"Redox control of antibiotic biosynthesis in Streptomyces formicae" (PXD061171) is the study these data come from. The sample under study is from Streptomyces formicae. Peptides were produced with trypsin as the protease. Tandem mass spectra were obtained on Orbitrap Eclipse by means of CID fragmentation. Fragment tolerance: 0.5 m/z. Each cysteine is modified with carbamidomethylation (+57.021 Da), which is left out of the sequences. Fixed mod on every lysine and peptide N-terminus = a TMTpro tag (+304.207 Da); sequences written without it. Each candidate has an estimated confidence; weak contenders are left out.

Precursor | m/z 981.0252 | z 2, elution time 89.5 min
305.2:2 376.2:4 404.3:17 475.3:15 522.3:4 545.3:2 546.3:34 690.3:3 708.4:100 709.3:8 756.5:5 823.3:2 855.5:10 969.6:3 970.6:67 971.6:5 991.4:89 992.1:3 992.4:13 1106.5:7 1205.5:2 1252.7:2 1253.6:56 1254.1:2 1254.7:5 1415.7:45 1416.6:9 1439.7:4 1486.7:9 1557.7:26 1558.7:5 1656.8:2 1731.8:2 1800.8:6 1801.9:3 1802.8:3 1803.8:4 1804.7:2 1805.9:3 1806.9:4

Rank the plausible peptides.
VAAPLVDPADWPYSR - confident

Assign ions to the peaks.
a1 376.2, b1 404.3, b2 475.3, y4 522.3, b3 546.3, y5-H2O 690.3, y5 708.4, y5 isotope 709.3, b5 756.5, y6 823.3, b6 855.5, b7 970.6, b7 isotope 971.6, y8 991.4, y9 1106.5, y10 1205.5, b10 1253.6, y12 1415.7, y12 isotope 1416.6, b11 1439.7, y13 1486.7, y14 1557.7, y14 isotope 1558.7